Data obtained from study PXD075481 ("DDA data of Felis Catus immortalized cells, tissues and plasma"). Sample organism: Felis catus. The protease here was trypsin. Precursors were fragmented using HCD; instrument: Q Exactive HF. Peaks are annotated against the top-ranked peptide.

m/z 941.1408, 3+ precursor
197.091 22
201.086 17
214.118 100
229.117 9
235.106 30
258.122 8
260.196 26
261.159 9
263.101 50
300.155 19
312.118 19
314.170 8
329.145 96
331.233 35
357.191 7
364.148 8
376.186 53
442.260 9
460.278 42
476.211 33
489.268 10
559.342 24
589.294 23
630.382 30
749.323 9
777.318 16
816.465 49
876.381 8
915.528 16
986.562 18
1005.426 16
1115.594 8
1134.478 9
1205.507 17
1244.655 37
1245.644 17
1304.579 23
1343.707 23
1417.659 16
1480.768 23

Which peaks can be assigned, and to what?
y2 260.196, y3 331.233, y4 460.278, y5 559.342, y6 630.382, y7 816.465, y8 915.528, y9 986.562, y10 1115.594, y11 1244.655, y12 1343.707, y13 1480.768, b2 214.118, b3 329.145, b4 476.211, b5 589.294, y4-H2O 442.260, b2-NH3 197.091, b3-NH3 312.118, int. AE 201.086, int. VE 229.117, int. DF-CO 235.106, int. WA 258.122, int. FL 261.159, int. DF 263.101, int. EAV 300.155, int. IAE 314.170, int. AVW 357.191, int. AEY 364.148, int. DFL 376.186, int. DFLI 489.268

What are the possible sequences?
NVDFLIAEYFEHVEEAVWAVEALK (0.99)

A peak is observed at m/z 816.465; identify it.
The m/z 816.465 peak is y7, meaning the last 7 residues (WAVEALK), charge 1+.

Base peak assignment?
The ion b2 gives the peak at m/z 214.118; it corresponds to the first 2 residues (NV), charge 1+.

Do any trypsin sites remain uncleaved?
Count: 0.

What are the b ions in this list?
b2, b3, b4 and b5.